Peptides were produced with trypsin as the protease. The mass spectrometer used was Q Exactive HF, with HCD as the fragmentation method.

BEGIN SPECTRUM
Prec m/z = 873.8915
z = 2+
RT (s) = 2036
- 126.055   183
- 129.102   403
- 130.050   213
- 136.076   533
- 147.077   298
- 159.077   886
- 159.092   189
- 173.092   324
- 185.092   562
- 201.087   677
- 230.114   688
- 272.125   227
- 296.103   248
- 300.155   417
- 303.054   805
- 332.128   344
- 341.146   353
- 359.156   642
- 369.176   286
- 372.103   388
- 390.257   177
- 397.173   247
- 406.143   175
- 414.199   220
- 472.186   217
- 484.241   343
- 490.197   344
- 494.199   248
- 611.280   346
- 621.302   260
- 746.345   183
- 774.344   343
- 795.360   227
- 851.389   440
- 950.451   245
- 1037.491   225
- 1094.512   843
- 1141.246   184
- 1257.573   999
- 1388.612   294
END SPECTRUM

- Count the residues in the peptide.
  Its length is 17 residues.

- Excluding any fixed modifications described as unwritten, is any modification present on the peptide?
  The answer is no.

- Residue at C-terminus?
  Residue: proline (P).

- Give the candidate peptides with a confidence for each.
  {"SAAEMYGSVTEHPSPSP": 0.99}

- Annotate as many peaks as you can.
  1257.57,y12
159.08,b2
1094.51,y11
230.11,b3
201.09,int(AE)
359.16,b4
185.09,y2-H2O
136.08,Imm-Y
851.39,y8
300.16,y3
341.15,b4-H2O
332.13,int(AEM)
490.20,b5
484.24,y5
173.09,int(AE-CO)
1388.61,y13
369.18,y4-H2O
621.30,y6
950.45,y9
272.13,int(AAE)
1037.49,y10
472.19,b5-H2O

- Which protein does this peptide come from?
  Heterogeneous nuclear ribonucleoproteins C1/C2 (HNRNPC, P07910), residues 100 to 116.

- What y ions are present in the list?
  y3, y5, y6, y8, y9, y10, y11, y12 and y13.

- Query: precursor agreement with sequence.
  The m/z calculates to 873.8856, so the error is +6.7 ppm.